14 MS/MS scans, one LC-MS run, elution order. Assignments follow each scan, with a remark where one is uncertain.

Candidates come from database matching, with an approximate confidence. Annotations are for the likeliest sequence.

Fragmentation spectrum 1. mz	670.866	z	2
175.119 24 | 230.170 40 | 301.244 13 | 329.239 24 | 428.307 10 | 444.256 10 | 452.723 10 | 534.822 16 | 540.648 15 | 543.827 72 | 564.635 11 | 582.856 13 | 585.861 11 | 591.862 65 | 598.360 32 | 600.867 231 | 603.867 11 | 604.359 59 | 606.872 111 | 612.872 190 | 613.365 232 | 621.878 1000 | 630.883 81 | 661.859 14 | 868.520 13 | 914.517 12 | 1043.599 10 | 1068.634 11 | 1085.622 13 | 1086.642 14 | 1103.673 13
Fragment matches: 175.12 (y1 +R), 329.24 (b1 +[+229.1629]-V), 428.31 (b2 +V), 444.26 (y4-H3PO4), 914.52 (y8-H3PO4), 868.52 (b6-H3PO4), 1068.63 (b8-H3PO4), 534.82 (b8-H3PO4(2+)), 301.24 (a1), 621.88 (p-H3PO4(2+)), 661.86 (p-H2O(2+)), 230.17 (whole tag)
Call: [+229.1629]-VVQRSS[+79.9663]LSR
Match confidence: weak
Alternatives: [+229.1629]-VVQRSSLS[+79.9663]R (weak); [+229.1629]-VVQRS[+79.9663]SLSR (very weak)
Too few site-determining ions to place the modification firmly.
Observed mass: 1339.717 Da

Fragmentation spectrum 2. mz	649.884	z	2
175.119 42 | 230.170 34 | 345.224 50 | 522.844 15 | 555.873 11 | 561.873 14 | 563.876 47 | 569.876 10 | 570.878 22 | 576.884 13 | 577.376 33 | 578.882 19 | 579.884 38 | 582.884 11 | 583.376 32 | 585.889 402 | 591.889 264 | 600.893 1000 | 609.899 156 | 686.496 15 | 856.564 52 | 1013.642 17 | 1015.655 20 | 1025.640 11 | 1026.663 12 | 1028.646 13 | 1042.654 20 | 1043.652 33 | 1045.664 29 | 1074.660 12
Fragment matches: 175.12 (y1 +R), 345.22 (y3 +GL), 686.50 (b2 +[+229.1629]-VK[+229.1629]), 856.56 (b4-H3PO4), 1026.66 (b6-H3PO4), 600.89 (p-H3PO4(2+)), 230.17 (whole tag)
Call: [+229.1629]-VK[+229.1629]ST[+79.9663]GLR
Match confidence: weak
Alternatives: [+229.1629]-VK[+229.1629]S[+79.9663]TGLR (weak)
Too few site-determining ions to place the modification firmly.
Observed mass: 1297.753 Da

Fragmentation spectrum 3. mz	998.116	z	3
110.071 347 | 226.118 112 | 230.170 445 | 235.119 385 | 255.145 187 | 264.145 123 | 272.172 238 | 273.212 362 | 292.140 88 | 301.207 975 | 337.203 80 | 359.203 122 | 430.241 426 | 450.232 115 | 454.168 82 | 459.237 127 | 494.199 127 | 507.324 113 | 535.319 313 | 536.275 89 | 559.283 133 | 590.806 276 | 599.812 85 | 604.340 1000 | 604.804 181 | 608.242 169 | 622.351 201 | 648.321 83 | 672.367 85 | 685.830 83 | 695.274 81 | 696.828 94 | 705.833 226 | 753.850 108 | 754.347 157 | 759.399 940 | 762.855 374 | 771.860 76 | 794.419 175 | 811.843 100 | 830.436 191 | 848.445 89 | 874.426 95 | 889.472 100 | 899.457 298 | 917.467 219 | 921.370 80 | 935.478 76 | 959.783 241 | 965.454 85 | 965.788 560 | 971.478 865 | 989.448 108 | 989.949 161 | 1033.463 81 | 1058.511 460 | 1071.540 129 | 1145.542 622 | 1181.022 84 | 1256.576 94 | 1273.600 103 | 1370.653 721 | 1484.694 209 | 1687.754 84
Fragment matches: 272.17 (y2 +PR), 359.20 (y3 +S), 430.24 (y4 +A), 559.28 (y5 +E), 672.37 (y6 +L), 759.40 (y7 +S), 874.43 (y8 +D), 971.48 (y9 +P), 1058.51 (y10 +S), 1145.54 (y11 +S), 1273.60 (y12 +Q), 1370.65 (y13 +P), 685.83 (y13(2+)), 1484.69 (y14 +N), 989.45 (y19(2+)), 301.21 (b1 +[+229.1629]-A), 535.32 (b3 +PH), 622.35 (b4 +S), 848.45 (b6 +PE), 811.84 (b13(2+)), 255.15 (y2-NH3), 1256.58 (y12-NH3), 604.34 (b4-H2O), 830.44 (b6-H2O), 917.47 (b7-H3PO4), 459.24 (b7-H3PO4(2+)), 1071.54 (b9-H3PO4), 536.28 (b9-H3PO4(2+)), 604.80 (b10-H3PO4(2+)), 648.32 (b11-H3PO4(2+)), 705.83 (b12-H3PO4(2+)), 762.86 (b13-H3PO4(2+)), 273.21 (a1), 507.32 (a3), 965.45 (p-H3PO4(3+)), 226.12 (PQ internal), 235.12 (PH internal), 292.14 (PGH internal), 454.17 (HSDN internal), 494.20 (PGHSD internal), 608.24 (PGHSDN internal), 110.07 (imm H), 230.17 (whole tag), 989.95 (y19(2+) iso1)
Call: [+229.1629]-APHSPES[+79.9663]PGHSDNPQSSPDSLEASPR
Match confidence: very strong
Chemical formula: C118[13C]4H188N36[15N]O49P | Share of listed intensity explained: 80% | Observed mass: 2991.326 Da | Residues the ladder does not order: P2-H3, P5-E6, P8-D12, P25-R26

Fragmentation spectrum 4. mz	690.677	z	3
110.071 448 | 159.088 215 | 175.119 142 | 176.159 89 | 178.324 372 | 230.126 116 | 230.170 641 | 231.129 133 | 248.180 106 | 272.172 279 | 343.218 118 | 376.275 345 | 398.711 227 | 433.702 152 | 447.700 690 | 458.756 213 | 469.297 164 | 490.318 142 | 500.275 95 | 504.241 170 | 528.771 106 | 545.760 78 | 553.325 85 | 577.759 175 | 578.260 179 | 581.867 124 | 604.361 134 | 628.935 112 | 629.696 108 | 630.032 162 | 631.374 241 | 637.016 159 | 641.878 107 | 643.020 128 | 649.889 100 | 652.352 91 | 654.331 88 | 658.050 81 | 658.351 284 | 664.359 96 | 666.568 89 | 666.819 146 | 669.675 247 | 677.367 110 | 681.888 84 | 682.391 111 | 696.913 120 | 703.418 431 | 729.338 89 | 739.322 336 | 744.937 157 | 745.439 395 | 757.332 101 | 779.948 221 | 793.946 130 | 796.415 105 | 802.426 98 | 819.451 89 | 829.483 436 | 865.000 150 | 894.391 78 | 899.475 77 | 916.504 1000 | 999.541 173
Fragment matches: 376.28 (y1 +K[+229.1629]), 490.32 (y2 +N), 604.36 (y3 +N), 819.45 (y5 +QS), 916.50 (y6 +P), 458.76 (y6(2+)), 757.33 (b5), 894.39 (b6 +H), 447.70 (b6(2+)), 504.24 (b7(2+) +L), 577.76 (b8(2+) +M[+15.9949]), 802.43 (y5-NH3), 899.48 (y6-NH3), 999.54 (y7-CH4SO), 739.32 (b5-H2O), 796.42 (b6-H3PO4), 398.71 (b6-H3PO4(2+)), 528.77 (b8-H3PO4(2+)), 729.34 (a5), 110.07 (imm H), 230.17 (whole tag), 578.26 (b8(2+) iso1)
Call: [+229.1629]-S[+79.9663]SSSVHLM[+15.9949]PQSNNK[+229.1629]
Match confidence: weak
Alternatives: [+229.1629]-SSS[+79.9663]SVHLM[+15.9949]PQSNNK[+229.1629] (very weak); [+229.1629]-SS[+79.9663]SSVHLM[+15.9949]PQSNNK[+229.1629] (very weak)
Too few site-determining ions to place the modification firmly.
Observed mass: 2069.009 Da

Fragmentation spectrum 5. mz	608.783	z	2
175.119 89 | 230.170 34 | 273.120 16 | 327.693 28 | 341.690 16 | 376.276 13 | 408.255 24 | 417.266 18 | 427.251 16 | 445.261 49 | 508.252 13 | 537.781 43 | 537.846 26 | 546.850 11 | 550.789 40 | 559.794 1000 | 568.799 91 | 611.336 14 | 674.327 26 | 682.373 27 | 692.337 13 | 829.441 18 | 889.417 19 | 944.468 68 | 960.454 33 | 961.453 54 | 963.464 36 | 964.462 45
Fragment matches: 175.12 (y1 +R), 508.25 (y4 +AFD), 445.26 (b3 +[+229.1629]-GGT), 273.12 (y2-NH3), 674.33 (y6-H3PO4), 427.25 (b3-H2O), 611.34 (b5-H3PO4), 682.37 (b6-H3PO4), 829.44 (b7-H3PO4), 944.47 (b8-H3PO4), 417.27 (a3), 559.79 (p-H3PO4(2+)), 230.17 (whole tag)
Call: [+229.1629]-GGTPS[+79.9663]AFDR
Match confidence: weak
Alternatives: [+229.1629]-GGT[+79.9663]PSAFDR (weak)
Too few site-determining ions to place the modification firmly.
Observed mass: 1215.551 Da

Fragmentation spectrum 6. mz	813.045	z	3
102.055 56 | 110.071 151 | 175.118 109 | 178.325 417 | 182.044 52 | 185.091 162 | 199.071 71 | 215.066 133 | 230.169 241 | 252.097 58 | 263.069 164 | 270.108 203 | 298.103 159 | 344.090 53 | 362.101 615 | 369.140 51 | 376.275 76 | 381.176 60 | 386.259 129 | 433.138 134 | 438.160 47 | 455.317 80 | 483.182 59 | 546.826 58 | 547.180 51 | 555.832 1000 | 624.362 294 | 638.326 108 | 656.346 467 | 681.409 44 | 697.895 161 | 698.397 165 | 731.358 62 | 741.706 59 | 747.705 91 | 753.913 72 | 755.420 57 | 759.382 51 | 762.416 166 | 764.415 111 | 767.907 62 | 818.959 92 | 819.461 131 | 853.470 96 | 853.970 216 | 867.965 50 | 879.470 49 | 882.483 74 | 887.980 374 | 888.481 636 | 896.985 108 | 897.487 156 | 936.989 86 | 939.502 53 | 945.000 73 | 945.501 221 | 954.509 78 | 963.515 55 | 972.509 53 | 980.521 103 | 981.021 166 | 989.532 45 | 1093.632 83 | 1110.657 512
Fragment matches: 175.12 (y1 +R), 656.35 (y5), 1110.66 (y7 +PK[+229.1629]), 555.83 (y7(2+)), 624.36 (y8(2+) +H), 697.90 (y9(2+) +F), 762.42 (y10(2+) +E), 818.96 (y11(2+) +I), 215.07 (b2 +[+42.0106]-GD), 362.10 (b3 +M[+15.9949]), 433.14 (b4 +A), 547.18 (b5 +N), 1093.63 (y7-NH3), 853.47 (y12-H3PO4(2+)), 896.99 (y13-H3PO4(2+)), 989.53 (y15-H3PO4(2+)), 298.10 (b3-CH4SO), 344.09 (b3-H2O), 369.14 (b4-CH4SO), 483.18 (b5-CH4SO), 263.07 (DM[+15.9949] internal), 455.32 (PK[+229.1629] internal), 102.06 (imm E), 110.07 (imm H), 230.17 (whole tag), 698.40 (y9(2+) iso1), 819.46 (y11(2+) iso1), 897.49 (y13-H3PO4(2+) iso1)
Call: [+42.0106]-GDM[+15.9949]ANSS[+79.9663]IEFHPK[+229.1629]PQQQR
Match confidence: strong
Alternatives: [+42.0106]-GDM[+15.9949]ANS[+79.9663]SIEFHPK[+229.1629]PQQQR (very weak)
Too few site-determining ions to place the modification firmly.
Chemical formula: C97[13C]4H159N29[15N]O36PS | Share of listed intensity explained: 56% | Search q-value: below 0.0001 | Observed mass: 2436.113 Da | Residues the ladder does not order: G1-D2, S6-S7, P12-K13, P14-Q17

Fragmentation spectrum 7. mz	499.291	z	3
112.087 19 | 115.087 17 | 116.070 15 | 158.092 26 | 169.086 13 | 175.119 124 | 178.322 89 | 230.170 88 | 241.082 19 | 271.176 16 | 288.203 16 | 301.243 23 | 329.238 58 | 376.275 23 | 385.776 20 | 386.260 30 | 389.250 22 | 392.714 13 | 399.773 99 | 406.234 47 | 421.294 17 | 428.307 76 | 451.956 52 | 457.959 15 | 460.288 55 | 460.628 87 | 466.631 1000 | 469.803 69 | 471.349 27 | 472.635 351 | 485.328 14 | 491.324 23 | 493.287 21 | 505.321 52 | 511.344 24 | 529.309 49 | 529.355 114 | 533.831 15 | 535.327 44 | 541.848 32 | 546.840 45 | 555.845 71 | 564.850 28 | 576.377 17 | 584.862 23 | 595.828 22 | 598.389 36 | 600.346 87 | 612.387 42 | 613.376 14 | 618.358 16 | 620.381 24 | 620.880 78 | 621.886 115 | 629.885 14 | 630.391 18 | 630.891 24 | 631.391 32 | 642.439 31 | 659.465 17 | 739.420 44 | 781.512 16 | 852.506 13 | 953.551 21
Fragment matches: 175.12 (y1 +R), 288.20 (y2 +L), 389.25 (y3 +T), 460.29 (y4 +A), 329.24 (b1 +[+229.1629]-V), 428.31 (b2 +V), 529.36 (b3 +T), 642.44 (b4 +L), 399.77 (b5(2+) +R), 158.09 (y1-NH3), 271.18 (y2-NH3), 529.31 (y5-H3PO4), 600.35 (y6-H3PO4), 535.33 (y10-H3PO4(2+)), 511.34 (b3-H2O), 781.51 (b5-NH3), 469.80 (b7-H3PO4(2+)), 505.32 (b8-H3PO4(2+)), 555.85 (b9-H3PO4(2+)), 595.83 (b9-H2O(2+)), 612.39 (b10-H3PO4(2+)), 301.24 (a1), 466.63 (p-H3PO4(3+)), 493.29 (p-H2O(3+)), 112.09 (imm R-NH3), 230.17 (whole tag)
Call: [+229.1629]-VVTLRAS[+79.9663]ATLR
Match confidence: very strong
Chemical formula: C59[13C]4H116N18[15N]O20P | Share of listed intensity explained: 60% | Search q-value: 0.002 | Observed mass: 1494.851 Da | Residues the ladder does not order: A6-S7

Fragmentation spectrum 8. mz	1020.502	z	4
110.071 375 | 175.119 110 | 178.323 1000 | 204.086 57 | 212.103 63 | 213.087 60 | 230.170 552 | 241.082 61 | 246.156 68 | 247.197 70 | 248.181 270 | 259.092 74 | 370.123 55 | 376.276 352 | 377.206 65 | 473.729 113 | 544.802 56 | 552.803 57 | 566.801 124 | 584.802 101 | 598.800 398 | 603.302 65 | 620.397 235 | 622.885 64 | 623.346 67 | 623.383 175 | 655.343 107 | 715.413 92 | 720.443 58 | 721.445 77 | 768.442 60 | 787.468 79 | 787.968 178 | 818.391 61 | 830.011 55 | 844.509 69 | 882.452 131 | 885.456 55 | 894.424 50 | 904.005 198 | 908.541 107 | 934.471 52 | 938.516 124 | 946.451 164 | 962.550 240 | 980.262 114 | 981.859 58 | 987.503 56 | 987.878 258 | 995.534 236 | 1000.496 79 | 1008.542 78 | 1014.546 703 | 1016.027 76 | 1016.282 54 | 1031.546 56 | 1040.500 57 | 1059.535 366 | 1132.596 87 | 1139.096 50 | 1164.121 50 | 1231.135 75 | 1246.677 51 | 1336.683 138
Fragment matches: 376.28 (y1 +K[+229.1629]), 620.40 (y3 +PF), 721.45 (y4 +T), 962.55 (y7 +PGS), 768.44 (y10(2+) +EK[+229.1629]S), 904.01 (y13(2+) +PSS), 987.50 (y14(2+) +S[+79.9663]), 377.21 (b1 +[+229.1629]-M[+15.9949]), 603.30 (b3 +PE), 818.39 (b5 +TN), 946.45 (b6 +Q), 1059.54 (b7 +L), 598.80 (b8(2+) +H), 655.34 (b9(2+) +L), 938.52 (y14-H3PO4(2+)), 1031.55 (y16-H3PO4(2+)), 1139.10 (y18-H3PO4(2+)), 1231.14 (y20-H3PO4(2+)), 1336.68 (y22-H3PO4(2+)), 882.45 (b6-CH4SO), 995.53 (b7-CH4SO), 1132.60 (b8-CH4SO), 110.07 (imm H), 230.17 (whole tag)
Call: [+229.1629]-M[+15.9949]PETNQLHLPNPSSQADS[+79.9663]PSSEK[+229.1629]SPGSTPFK[+229.1629]
Match confidence: strong
Chemical formula: C164[13C]12H280N42[15N]3O61PS | Share of listed intensity explained: 46% | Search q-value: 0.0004 | Observed mass: 4077.979 Da | Residues the ladder does not order: P2-E3, T4-N5, P10-D17, P19-S21, E22-S24, P25-S27, P29-F30

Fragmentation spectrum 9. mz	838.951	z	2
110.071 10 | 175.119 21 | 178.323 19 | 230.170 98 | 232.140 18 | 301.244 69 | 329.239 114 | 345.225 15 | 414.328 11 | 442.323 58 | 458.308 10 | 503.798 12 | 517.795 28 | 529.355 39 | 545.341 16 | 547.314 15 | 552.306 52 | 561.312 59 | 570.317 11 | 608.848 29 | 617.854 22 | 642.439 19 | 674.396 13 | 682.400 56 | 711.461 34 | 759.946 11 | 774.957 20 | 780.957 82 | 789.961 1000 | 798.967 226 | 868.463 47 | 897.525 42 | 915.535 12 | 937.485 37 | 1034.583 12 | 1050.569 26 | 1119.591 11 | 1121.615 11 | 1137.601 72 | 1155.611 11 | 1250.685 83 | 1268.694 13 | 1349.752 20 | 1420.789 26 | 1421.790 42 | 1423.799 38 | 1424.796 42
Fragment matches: 175.12 (y1 +R), 232.14 (y2 +G), 345.23 (y3 +I), 458.31 (y4 +I), 545.34 (y5 +S), 682.40 (y6 +H), 868.46 (y8 +GE), 329.24 (b1 +[+229.1629]-V), 442.32 (b2 +I), 529.36 (b3 +S), 642.44 (b4 +L), 937.49 (y9-H3PO4), 1050.57 (y10-H3PO4), 1137.60 (y11-H3PO4), 1250.69 (y12-H3PO4), 711.46 (b5-H3PO4), 897.53 (b7-H3PO4), 1034.58 (b8-H3PO4), 517.80 (b8-H3PO4(2+)), 1121.62 (b9-H3PO4), 561.31 (b9-H3PO4(2+)), 617.85 (b10-H3PO4(2+)), 674.40 (b11-H3PO4(2+)), 301.24 (a1), 414.33 (a2), 789.96 (p-H3PO4(2+)), 110.07 (imm H), 230.17 (whole tag)
Call: [+229.1629]-VISLS[+79.9663]GEHSIIGR
Match confidence: very strong
Chemical formula: C67[13C]4H123N19[15N]O24P | Share of listed intensity explained: 75% | Observed mass: 1675.887 Da | Residues the ladder does not order: G6-E7

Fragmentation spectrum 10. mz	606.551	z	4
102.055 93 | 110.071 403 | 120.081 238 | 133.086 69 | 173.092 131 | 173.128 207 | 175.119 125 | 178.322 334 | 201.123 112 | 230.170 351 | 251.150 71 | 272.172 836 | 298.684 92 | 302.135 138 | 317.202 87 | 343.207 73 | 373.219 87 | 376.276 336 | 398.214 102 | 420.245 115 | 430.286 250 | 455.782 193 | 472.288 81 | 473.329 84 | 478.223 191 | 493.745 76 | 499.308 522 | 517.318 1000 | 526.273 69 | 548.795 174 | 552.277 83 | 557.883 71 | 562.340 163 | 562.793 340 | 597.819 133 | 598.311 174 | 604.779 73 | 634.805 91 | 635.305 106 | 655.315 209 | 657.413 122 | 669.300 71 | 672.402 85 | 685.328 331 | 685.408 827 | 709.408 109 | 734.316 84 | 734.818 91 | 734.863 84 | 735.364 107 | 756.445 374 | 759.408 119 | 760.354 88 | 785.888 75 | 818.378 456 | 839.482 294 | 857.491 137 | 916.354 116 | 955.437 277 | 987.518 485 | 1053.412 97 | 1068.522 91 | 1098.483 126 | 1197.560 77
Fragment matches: 175.12 (y1 +R), 272.17 (y2 +P), 916.35 (y7), 1053.41 (y8 +H), 734.32 (y12(2+)), 317.20 (b1 +[+229.1629]-S), 430.29 (b2 +L), 517.32 (b3 +S), 685.41 (b5 +PA), 756.45 (b6 +A), 857.49 (b7 +T), 398.21 (y4-H3PO4), 526.27 (y5-H3PO4), 655.32 (y6-H3PO4), 818.38 (y7-H3PO4), 955.44 (y8-H3PO4), 478.22 (y8-H3PO4(2+)), 1068.52 (y9-H3PO4), 1197.56 (y10-H3PO4), 634.81 (y11-H3PO4(2+)), 685.33 (y12-H3PO4(2+)), 734.86 (y13-H3PO4(2+)), 499.31 (b3-H2O), 839.48 (b7-H2O), 657.41 (a5), 173.09 (AT internal), 173.13 (LS-CO internal), 201.12 (LS internal), 251.15 (LH internal), 302.14 (TAE internal), 102.06 (imm E), 110.07 (imm H), 230.17 (whole tag), 635.31 (y11-H3PO4(2+) iso1), 734.82 (y12(2+) iso1), 735.36 (y13-H3PO4(2+) iso1)
Call: [+229.1629]-SLSPAATVTAELHYEQGS[+79.9663]PR
Match confidence: very strong
Chemical formula: C99[13C]4H165N27[15N]O37P | Share of listed intensity explained: 68% | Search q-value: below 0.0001 | Observed mass: 2422.175 Da | Residues the ladder does not order: P4-A5, T9-L12, Y14-S18

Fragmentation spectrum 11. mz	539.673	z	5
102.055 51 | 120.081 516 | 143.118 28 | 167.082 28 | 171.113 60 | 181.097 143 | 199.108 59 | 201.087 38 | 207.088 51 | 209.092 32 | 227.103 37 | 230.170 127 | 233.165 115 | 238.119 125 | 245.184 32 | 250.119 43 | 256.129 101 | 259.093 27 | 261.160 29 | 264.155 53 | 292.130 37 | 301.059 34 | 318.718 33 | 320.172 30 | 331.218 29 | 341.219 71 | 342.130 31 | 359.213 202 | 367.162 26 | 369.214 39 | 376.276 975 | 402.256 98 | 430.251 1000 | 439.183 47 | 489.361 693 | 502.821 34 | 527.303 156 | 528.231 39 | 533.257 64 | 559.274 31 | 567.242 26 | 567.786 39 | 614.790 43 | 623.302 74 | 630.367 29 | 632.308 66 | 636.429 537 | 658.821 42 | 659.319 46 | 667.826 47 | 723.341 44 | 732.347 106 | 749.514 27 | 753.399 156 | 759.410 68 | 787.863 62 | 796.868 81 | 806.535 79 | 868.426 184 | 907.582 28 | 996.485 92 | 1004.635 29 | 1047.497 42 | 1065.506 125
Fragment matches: 376.28 (y1 +K[+229.1629]), 489.36 (y2 +L), 245.18 (y2(2+)), 636.43 (y3 +F), 318.72 (y3(2+)), 749.51 (y4 +I), 806.54 (y5 +G), 907.58 (y6 +T), 1004.64 (y7 +P), 502.82 (y7(2+)), 359.21 (b1 +[+229.1629]-E), 430.25 (b2 +A), 527.30 (b3 +P), 753.40 (b5 +PE), 868.43 (b6 +D), 996.49 (b7 +Q), 1065.51 (b8-H3PO4), 331.22 (a1), 402.26 (a2), 143.12 (GI-CO internal), 171.11 (GI internal), 181.10 (PT-H2O internal), 199.11 (PT internal), 201.09 (AE internal), 209.09 (PE-H2O internal), 227.10 (PE internal), 233.17 (IF-CO internal), 238.12 (PTG-H2O internal), 256.13 (PTG internal), 259.09 (EE internal), 261.16 (IF internal), 342.13 (PED internal), 369.21 (PTGI internal), 439.18 (PPED internal), 528.23 (PTAEE internal), 567.24 (PPEDQ internal), 102.06 (imm E), 120.08 (imm F), 230.17 (whole tag)
Call: [+229.1629]-EAPPEDQS[+79.9663]PTAEEPTGIFLK[+229.1629]
Match confidence: very strong
Chemical formula: C111[13C]8H187N24[15N]2O42P | Share of listed intensity explained: 83% | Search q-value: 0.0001 | Observed mass: 2693.329 Da | Residues the ladder does not order: P4-E5, S8-E13

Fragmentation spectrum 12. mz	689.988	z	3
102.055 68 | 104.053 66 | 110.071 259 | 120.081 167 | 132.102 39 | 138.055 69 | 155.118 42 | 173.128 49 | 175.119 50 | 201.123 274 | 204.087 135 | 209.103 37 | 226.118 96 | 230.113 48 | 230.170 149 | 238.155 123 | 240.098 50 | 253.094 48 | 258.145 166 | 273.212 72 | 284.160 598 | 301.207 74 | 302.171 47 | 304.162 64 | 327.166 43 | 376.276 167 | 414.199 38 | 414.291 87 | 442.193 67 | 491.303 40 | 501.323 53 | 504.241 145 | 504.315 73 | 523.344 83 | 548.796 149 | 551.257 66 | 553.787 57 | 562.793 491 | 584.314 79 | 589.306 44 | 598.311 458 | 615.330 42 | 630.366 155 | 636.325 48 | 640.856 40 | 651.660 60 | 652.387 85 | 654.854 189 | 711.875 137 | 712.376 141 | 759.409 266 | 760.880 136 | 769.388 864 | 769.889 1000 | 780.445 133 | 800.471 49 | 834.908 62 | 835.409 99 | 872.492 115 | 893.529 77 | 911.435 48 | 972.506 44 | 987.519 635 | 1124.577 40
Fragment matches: 132.10 (y1 +I), 301.21 (b1 +[+229.1629]-A), 414.29 (b2 +I), 501.32 (b3 +S), 630.37 (b4 +E), 759.41 (b5 +E), 872.49 (b6 +L), 987.52 (b7 +D), 1124.58 (b8 +H), 562.79 (b8(2+)), 598.31 (b9(2+) +A), 654.85 (b10(2+) +L), 711.88 (b11(2+) +N), 769.39 (b12(2+) +D), 834.91 (b13(2+) +M), 201.12 (y2-H3PO4), 302.17 (y3-H3PO4), 553.79 (b8-H2O(2+)), 589.31 (b9-H2O(2+)), 760.88 (b12-NH3(2+)), 273.21 (a1), 209.10 (HA internal), 253.09 (DH internal), 414.20 (ALND internal), 102.06 (imm E), 104.05 (imm M), 110.07 (imm H), 230.17 (whole tag), 712.38 (b11(2+) iso1), 769.89 (b12(2+) iso1), 835.41 (b13(2+) iso1)
Call: [+229.1629]-AISEELDHALNDMTS[+79.9663]I
Match confidence: strong
Alternatives: [+229.1629]-AISEELDHALNDMT[+79.9663]SI (very weak)
Too few site-determining ions to place the modification firmly.
Chemical formula: C81[13C]4H140N20[15N]O34PS | Share of listed intensity explained: 66% | Observed mass: 2066.942 Da | Residues the ladder does not order: T14-S15

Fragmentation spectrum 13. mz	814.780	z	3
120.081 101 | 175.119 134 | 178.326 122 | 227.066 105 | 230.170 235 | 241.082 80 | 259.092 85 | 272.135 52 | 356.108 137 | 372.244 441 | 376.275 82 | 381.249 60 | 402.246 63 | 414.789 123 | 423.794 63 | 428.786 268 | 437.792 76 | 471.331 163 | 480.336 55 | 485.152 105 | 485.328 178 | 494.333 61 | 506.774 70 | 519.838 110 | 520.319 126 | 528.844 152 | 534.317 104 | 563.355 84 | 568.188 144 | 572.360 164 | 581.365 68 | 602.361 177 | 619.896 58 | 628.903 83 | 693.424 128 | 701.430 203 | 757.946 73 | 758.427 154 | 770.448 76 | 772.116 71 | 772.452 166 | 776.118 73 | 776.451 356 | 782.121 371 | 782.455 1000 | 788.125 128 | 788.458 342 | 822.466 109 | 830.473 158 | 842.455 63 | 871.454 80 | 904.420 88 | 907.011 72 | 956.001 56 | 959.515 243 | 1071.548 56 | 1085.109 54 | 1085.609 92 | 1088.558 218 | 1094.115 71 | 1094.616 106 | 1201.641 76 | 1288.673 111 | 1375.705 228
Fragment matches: 175.12 (y1 +R), 402.25 (y3 +LN), 602.36 (y5 +SI), 701.43 (y6 +V), 830.47 (y7 +E), 959.52 (y8 +E), 1088.56 (y9 +E), 1201.64 (y10 +L), 1288.67 (y11 +S), 1375.71 (y12 +S), 534.32 (b5(2+)), 871.45 (b11(2+)), 272.14 (y2-NH3), 372.24 (b3-H3PO4(2+)), 428.79 (b4-H3PO4(2+)), 485.33 (b5-H3PO4(2+)), 528.84 (b6-H3PO4(2+)), 572.36 (b7-H3PO4(2+)), 628.90 (b8-H3PO4(2+)), 693.42 (b9-H3PO4(2+)), 757.95 (b10-H3PO4(2+)), 822.47 (b11-H3PO4(2+)), 782.12 (p-H3PO4(3+)), 241.08 (EE-H2O internal), 259.09 (EE internal), 230.17 (whole tag), 782.46 (p-H3PO4(3+) iso1)
Call: [+229.1629]-K[+229.1629]SS[+79.9663]LISSLEEEVSILNR
Match confidence: strong
Alternatives: [+229.1629]-K[+229.1629]S[+79.9663]SLISSLEEEVSILNR (very weak)
Too few site-determining ions to place the modification firmly.
Chemical formula: C97[13C]8H183N24[15N]2O37P | Share of listed intensity explained: 57% | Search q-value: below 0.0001 | Observed mass: 2441.318 Da | Residues the ladder does not order: K1-I5, S13-I14, L15-N16

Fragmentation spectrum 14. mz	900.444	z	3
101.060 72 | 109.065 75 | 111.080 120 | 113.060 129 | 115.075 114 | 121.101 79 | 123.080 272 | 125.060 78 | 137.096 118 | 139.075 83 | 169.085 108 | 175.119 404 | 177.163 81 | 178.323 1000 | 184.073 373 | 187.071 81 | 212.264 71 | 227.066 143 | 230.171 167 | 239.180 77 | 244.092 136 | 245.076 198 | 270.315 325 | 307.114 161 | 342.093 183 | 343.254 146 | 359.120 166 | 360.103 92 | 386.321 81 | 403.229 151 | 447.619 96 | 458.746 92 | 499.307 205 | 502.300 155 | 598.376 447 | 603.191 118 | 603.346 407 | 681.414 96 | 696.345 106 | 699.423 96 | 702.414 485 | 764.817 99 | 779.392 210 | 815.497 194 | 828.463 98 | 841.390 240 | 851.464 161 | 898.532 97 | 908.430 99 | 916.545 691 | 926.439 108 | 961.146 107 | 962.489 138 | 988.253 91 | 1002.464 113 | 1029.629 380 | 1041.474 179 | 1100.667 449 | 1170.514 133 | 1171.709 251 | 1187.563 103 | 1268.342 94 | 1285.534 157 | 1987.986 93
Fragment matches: 175.12 (y1 +R), 403.23 (y3 +LD), 502.30 (y4 +V), 603.35 (y5 +T), 702.41 (y6 +V), 815.50 (y7 +I), 916.55 (y8 +T), 1029.63 (y9 +L), 1100.67 (y10 +A), 1171.71 (y11 +A), 343.25 (b1 +[+229.1629]-L), 926.44 (b6), 1041.47 (b7 +D), 1170.51 (b8 +E), 1285.53 (b9 +D), 898.53 (y8-H2O), 499.31 (b3-H3PO4), 598.38 (b4-H3PO4), 699.42 (b5-H3PO4), 779.39 (b5-H2O), 828.46 (b6-H3PO4), 908.43 (b6-H2O), 1187.56 (b9-H3PO4), 187.07 (DA internal), 227.07 (ED-H2O internal), 244.09 (DQ internal), 245.08 (ED internal), 342.09 (DED-H2O internal), 359.12 (DQD internal), 360.10 (DED internal), 230.17 (whole tag)
Call: [+229.1629]-LSS[+79.9663]VTEDEDQDAALTIVTVLDR
Match confidence: weak
Alternatives: [+229.1629]-LS[+79.9663]SVTEDEDQDAALTIVTVLDR (weak)
Too few site-determining ions to place the modification firmly.
Observed mass: 2698.310 Da

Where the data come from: Biological source: Mus musculus. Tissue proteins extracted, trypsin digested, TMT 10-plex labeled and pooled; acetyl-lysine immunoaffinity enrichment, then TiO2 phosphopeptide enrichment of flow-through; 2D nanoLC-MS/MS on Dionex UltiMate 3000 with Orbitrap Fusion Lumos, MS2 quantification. The proteins had been digested by trypsin. Instrument | Orbitrap Fusion Lumos.